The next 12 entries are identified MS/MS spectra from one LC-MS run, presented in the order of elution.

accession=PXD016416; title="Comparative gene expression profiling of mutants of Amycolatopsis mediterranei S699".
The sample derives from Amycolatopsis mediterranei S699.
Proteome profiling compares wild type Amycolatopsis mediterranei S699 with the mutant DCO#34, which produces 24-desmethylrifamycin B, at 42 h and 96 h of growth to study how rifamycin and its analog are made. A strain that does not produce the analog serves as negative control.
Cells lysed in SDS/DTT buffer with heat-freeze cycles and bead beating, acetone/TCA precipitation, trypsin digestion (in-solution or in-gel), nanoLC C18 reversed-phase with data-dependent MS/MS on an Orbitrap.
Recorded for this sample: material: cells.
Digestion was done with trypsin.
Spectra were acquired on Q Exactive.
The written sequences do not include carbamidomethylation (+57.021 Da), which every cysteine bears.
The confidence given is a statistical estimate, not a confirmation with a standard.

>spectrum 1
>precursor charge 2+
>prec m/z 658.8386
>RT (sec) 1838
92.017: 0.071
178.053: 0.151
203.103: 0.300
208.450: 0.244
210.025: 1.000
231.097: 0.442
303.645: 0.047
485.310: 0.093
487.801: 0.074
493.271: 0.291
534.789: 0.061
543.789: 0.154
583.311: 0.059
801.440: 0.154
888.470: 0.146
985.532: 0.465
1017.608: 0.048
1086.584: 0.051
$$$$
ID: TETPSTTNPLGAK - 0.90
Modified residues: none
Monoisotopic mass: 1315.6620 Da
Matched intensity: 56%
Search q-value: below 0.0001
Explained peaks:
985.532,y10
231.097,b2
203.103,a2
493.271,y10++
543.789,y11++
801.440,y8
888.470,y9
485.310,y5
534.789,y11-H2O++
1086.584,y11

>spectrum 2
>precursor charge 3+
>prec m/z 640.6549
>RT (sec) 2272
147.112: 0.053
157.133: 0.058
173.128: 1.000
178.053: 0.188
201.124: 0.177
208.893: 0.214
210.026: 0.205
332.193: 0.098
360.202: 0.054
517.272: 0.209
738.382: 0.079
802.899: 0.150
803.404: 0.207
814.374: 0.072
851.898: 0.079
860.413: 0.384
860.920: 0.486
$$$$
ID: SLDEGQRVEFEIGQGQK - 0.90
Modified residues: none
Monoisotopic mass: 1918.9385 Da
Matched intensity: 81%
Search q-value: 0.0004
Explained peaks:
173.128,a2
860.920,y15++ 13C
860.413,y15++
517.272,y5
803.404,y14++ 13C
201.124,b2
802.899,y14++
332.193,y3
738.382,y13++
851.898,y15-NH3++
814.374,b15-H2O++
147.112,y1

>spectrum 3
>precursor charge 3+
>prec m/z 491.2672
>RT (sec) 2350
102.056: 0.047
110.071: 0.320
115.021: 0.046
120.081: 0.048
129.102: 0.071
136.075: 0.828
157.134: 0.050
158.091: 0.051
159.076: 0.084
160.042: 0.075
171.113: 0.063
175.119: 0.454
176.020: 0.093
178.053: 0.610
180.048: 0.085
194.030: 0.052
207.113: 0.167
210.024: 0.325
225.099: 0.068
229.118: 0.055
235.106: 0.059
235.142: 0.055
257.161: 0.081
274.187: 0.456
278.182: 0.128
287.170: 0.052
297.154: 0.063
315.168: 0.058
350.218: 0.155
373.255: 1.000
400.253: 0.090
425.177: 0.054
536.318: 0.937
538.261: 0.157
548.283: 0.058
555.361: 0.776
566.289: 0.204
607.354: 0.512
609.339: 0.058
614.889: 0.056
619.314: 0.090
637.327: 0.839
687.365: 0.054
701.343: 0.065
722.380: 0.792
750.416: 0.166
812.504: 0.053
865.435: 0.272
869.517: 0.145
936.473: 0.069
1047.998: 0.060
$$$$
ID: VLHSEALDAYVVR - 0.99
Modified residues: none
Monoisotopic mass: 1470.7831 Da
Matched intensity: 69%
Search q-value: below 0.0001
Explained peaks:
373.255,y3
536.318,y4
637.327,b6
136.075,immonium Y
722.380,y6
607.354,y5
274.187,y2
175.119,y1
110.071,immonium H
865.435,b8
566.289,b5
207.113,internal AY-CO
750.416,b7
350.218,b3
619.314,b6-H2O
257.161,y2-NH3
936.473,b9
225.099,internal HS
235.106,internal AY
548.283,b5-H2O
229.118,internal LD
425.177,internal HSEA
158.091,y1-NH3
102.056,immonium E

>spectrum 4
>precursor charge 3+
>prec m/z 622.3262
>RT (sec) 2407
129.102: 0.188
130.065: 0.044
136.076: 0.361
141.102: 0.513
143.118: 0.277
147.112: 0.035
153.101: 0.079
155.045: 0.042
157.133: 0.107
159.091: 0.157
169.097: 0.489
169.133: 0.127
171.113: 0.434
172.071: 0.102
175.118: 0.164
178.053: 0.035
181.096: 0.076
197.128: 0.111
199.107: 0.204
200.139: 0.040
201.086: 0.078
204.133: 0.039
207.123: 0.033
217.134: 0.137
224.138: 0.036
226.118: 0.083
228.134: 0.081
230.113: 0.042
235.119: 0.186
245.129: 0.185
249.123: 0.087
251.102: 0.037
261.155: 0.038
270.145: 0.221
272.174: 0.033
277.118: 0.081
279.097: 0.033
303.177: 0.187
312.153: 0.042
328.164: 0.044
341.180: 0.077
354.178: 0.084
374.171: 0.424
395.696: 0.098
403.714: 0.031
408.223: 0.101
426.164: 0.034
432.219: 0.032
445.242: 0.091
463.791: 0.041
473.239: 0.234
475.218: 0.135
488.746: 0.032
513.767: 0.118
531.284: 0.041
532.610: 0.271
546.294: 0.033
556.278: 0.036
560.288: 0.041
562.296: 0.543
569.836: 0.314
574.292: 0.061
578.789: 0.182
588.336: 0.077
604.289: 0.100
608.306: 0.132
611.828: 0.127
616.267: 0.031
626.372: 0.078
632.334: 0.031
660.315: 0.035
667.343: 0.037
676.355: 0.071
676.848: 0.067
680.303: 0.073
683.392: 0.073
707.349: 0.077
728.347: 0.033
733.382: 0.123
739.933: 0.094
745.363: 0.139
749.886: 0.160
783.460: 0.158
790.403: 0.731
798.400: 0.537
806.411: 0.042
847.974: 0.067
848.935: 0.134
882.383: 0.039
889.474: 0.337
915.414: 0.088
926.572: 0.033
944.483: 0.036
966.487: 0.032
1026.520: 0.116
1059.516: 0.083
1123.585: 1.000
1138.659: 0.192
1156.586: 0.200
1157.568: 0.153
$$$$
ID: APTPFEVPHVGTTVEQR - 0.99
Modified residues: none
Monoisotopic mass: 1863.9479 Da
Matched intensity: 60%
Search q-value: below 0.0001
Explained peaks:
1123.585,y10
790.403,y7
562.296,y10++
798.400,y14++
141.102,a2
169.097,b2
374.171,internal PFE
889.474,y8
532.610,y14+++
473.239,internal PFEV
270.145,b3
199.107,internal PT
303.177,y2
235.119,internal PH
245.129,internal PF
175.118,y1
749.886,y13++
217.134,internal PF-CO
475.218,internal TPFE
848.935,y15++
608.306,b12-H2O++
611.828,y11++
169.133,internal VP-CO
733.382,y6
513.767,y9++
1026.520,y9
197.128,internal VP
445.242,y8++
249.123,internal FE-CO
277.118,internal FE
707.349,internal PFEVPH
181.096,internal PT-H2O
676.355,y12++
531.284,y4
667.343,y12-H2O++
207.123,internal PH-CO
488.746,b9++
432.219,y3
632.334,y5
Another precursor seems to contribute: VAIWGNHSATQYPSVQHAEFGGK, 4+, precursor 621.80. Ions: y1 147.112, b2 171.113, y2 204.133, y3 261.155, y4 408.223, y7 745.363, y10 1059.516

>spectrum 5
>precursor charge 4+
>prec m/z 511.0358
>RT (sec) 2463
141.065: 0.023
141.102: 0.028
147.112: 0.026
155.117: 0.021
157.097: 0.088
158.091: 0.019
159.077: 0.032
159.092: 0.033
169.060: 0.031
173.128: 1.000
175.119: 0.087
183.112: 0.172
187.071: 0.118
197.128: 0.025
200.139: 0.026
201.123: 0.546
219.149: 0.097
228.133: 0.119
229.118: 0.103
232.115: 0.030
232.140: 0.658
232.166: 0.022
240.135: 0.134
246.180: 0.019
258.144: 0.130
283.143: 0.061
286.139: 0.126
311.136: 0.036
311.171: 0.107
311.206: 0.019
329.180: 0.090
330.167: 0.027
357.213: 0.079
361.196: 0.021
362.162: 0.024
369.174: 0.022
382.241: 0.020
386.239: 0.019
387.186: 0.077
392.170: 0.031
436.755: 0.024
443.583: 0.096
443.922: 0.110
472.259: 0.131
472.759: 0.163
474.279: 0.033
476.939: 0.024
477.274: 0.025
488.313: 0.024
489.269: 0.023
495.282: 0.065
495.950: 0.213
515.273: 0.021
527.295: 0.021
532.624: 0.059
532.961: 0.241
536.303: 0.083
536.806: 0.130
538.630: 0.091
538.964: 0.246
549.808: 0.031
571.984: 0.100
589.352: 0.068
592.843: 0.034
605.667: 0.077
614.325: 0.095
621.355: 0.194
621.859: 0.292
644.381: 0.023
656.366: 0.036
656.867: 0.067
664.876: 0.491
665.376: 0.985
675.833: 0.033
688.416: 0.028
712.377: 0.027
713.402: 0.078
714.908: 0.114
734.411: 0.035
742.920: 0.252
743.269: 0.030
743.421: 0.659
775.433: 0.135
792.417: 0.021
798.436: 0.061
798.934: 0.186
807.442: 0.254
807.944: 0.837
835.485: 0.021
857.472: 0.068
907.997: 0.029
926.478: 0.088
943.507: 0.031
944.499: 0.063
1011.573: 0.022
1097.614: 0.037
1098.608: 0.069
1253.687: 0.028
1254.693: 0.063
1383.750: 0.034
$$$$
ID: AGVTVEGVSGLKPVFRPDGR - 0.99
Modified residues: none
Monoisotopic mass: 2040.1116 Da
Matched intensity: 36%
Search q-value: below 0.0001
Explained peaks:
232.140,y2
664.876,y12++
621.859,y11++ 13C
807.442,y15++
742.920,y14++
621.355,y11++
798.934,y15-NH3++
240.135,internal GVT-H2O
472.259,y8++
258.144,internal GVT
286.139,internal VEG
228.133,b3
443.922,y12+++ 13C
311.171,b4-H2O
443.583,y12+++
538.630,y15+++
329.180,b4
926.478,y8-NH3
175.119,y1
536.303,y9++
357.213,internal GVTV
387.186,internal TVEG
1098.608,b12
798.436,y15-H2O++
656.366,y12-NH3++
734.411,y14-NH3++
592.843,y10++
943.507,y8
549.808,b12++
330.167,internal TVE
712.377,internal PVFRPD
200.139,a3
527.295,y9-H2O++
158.091,y1-NH3
386.239,internal SGLK

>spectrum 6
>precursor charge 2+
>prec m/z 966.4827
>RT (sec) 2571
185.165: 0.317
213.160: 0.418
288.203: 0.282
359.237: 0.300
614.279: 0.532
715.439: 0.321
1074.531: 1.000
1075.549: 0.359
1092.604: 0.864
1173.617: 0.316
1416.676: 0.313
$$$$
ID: IVTDSGADVDEDGSVIALR - 0.90
Modified residues: none
Monoisotopic mass: 1930.9484 Da
Matched intensity: 65%
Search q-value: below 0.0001
Explained peaks:
1074.531,y10
213.160,b2
715.439,y7
185.165,a2
1173.617,y11
1416.676,y14
359.237,y3
288.203,y2

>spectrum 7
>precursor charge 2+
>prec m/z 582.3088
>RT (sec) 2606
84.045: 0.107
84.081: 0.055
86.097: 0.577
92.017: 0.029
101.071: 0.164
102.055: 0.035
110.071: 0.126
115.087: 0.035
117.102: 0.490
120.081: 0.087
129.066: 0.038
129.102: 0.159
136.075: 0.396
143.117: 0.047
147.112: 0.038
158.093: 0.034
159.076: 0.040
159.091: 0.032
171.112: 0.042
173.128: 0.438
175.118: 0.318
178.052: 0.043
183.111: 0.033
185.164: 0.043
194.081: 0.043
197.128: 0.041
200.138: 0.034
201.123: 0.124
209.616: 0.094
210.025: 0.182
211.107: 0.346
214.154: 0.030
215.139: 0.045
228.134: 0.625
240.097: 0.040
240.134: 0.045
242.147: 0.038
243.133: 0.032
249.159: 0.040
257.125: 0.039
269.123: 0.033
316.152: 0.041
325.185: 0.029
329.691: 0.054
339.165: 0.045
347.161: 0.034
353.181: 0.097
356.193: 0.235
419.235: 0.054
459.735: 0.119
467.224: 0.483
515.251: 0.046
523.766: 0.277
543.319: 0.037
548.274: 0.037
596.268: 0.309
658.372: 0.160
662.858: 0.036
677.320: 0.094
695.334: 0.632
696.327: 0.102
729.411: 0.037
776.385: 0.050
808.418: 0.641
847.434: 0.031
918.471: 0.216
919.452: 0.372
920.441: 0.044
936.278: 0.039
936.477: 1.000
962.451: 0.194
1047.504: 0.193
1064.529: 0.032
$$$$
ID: VQQLLDYER - 0.99
Modified residues: none
Monoisotopic mass: 1162.5982 Da
Matched intensity: 64%
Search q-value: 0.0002
Explained peaks:
936.477,y7
808.418,y6
695.334,y5
228.134,b2
86.097,immonium L/I
467.224,y3
136.075,immonium Y
919.452,y7-NH3
211.107,b2-NH3
175.118,y1
523.766,y8-H2O++
356.193,b3
918.471,y7-H2O
1047.504,y8-NH3
101.071,immonium Q
459.735,y7-H2O++
84.045,immonium E-H2O
677.320,y5-H2O
339.165,b3-NH3
257.125,internal QQ
242.147,internal QL
102.055,immonium E
200.138,a2
158.093,y1-NH3
1064.529,y8
214.154,internal QL-CO

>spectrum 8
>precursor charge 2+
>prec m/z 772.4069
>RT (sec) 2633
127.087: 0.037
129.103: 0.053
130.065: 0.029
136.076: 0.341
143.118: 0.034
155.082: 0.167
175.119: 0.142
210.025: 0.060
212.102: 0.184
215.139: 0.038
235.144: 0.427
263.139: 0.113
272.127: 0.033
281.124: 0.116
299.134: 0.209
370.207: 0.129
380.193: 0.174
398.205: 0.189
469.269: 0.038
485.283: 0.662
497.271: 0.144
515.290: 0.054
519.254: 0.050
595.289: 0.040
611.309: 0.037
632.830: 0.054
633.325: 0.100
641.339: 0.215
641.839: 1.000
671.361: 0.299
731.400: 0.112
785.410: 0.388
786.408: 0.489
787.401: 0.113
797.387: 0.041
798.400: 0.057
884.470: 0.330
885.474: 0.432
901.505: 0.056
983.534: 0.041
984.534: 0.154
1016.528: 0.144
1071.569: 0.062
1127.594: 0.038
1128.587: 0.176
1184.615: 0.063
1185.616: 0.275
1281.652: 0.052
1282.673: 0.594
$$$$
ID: YVPGGSVVNWPVNR - 0.99
Modified residues: none
Monoisotopic mass: 1542.7943 Da
Matched intensity: 44%
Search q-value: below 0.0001
Explained peaks:
485.283,y4
235.144,a2
785.410,y6
136.076,immonium Y
884.470,y7
671.361,y5
641.339,y12++
299.134,internal PGGS
398.205,internal PGGSV
212.102,internal PGG
497.271,internal PGGSVV
175.119,y1
263.139,b2
1184.615,y11
632.830,y12-NH3++
983.534,y8
1127.594,y10

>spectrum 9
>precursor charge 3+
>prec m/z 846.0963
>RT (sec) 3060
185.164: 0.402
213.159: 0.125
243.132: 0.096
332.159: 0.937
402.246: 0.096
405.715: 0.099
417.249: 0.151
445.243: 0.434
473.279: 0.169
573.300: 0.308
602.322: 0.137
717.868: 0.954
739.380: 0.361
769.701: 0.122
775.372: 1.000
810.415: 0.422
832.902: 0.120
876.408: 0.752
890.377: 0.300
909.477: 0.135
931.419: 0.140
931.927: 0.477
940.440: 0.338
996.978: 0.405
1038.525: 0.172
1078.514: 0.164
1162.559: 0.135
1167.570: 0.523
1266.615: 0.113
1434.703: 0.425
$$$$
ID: LVPAYLQSDDPAVEEVAHEAGLGR - 0.99
Modified residues: none
Monoisotopic mass: 2535.2605 Da
Matched intensity: 92%
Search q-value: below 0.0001
Explained peaks:
775.372,y15++
717.868,y14++
332.159,internal PAY
876.408,y17++
1167.570,y11
931.927,y18-NH3++
445.243,internal PAYL
1434.703,y14
810.415,y8
996.978,y19++
185.164,a2
739.380,y7
940.440,y18++
573.300,internal PAYLQ
1038.525,y10
473.279,y5
1078.514,y20++
931.419,y18-H2O++
602.322,y6
909.477,y9
1162.559,y22++
213.159,b2
832.902,y16++
405.715,y8++
402.246,y4

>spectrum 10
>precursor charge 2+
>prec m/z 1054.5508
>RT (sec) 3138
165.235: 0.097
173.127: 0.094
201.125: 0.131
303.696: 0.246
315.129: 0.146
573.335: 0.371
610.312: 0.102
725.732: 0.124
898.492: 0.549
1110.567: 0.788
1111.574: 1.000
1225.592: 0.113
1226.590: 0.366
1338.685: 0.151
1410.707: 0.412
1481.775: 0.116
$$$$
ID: TVAENLAALDPDPIDGEVLR - 0.90
Modified residues: none
Monoisotopic mass: 2107.0797 Da
Matched intensity: 72%
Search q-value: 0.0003
Explained peaks:
1111.574,y10 13C
1110.567,y10
898.492,y8
573.335,y5
1338.685,y12
315.129,internal AEN
201.125,b2
1225.592,y11
610.312,b6-H2O
173.127,a2

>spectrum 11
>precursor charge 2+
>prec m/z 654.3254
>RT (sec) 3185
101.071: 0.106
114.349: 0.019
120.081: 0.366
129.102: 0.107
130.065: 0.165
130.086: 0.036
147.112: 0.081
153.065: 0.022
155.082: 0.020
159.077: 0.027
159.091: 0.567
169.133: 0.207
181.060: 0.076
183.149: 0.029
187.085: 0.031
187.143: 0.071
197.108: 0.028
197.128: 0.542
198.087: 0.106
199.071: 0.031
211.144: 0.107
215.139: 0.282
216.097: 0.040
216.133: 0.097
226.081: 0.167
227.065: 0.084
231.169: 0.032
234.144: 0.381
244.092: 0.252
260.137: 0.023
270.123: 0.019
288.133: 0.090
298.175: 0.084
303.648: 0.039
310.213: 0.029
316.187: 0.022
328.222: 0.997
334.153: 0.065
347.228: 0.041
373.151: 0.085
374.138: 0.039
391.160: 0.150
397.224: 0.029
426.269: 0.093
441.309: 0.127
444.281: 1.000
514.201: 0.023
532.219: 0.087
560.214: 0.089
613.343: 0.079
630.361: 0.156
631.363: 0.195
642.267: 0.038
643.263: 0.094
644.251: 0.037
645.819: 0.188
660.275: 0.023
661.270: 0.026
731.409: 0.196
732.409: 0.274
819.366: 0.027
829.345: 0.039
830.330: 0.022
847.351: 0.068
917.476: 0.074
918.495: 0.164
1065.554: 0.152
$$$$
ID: QDFWTWPLSK - 0.99
Modified residues: none
Monoisotopic mass: 1306.6346 Da
Matched intensity: 51%
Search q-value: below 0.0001
Explained peaks:
444.281,y4
159.091,immonium W
234.144,y2
120.081,immonium F
244.092,b2
731.409,y6
226.081,b2-H2O
630.361,y5
391.160,b3
211.144,internal PL
129.102,y1-H2O
101.071,a1
216.133,y2-H2O
426.269,y4-H2O
288.133,internal WT
560.214,b4-NH3
373.151,b3-H2O
298.175,internal PLS
227.065,b2-NH3
147.112,y1
334.153,internal FW
347.228,y3
216.097,a2
374.138,b3-NH3
130.086,y1-NH3
397.224,internal WPL
183.149,internal PL-CO
260.137,internal WT-CO
660.275,b5-H2O
270.123,internal WT-H2O

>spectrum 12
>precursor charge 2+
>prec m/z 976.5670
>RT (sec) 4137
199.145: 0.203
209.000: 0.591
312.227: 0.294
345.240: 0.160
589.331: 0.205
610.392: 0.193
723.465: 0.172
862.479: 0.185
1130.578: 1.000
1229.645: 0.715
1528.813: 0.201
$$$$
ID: VVIIGAGIVGANLADELTAR - 0.90
Modified residues: none
Monoisotopic mass: 1951.1102 Da
Matched intensity: 71%
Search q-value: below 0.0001
Explained peaks:
1130.578,y11
1229.645,y12
312.227,b3
589.331,y5
199.145,b2
610.392,b7
723.465,b8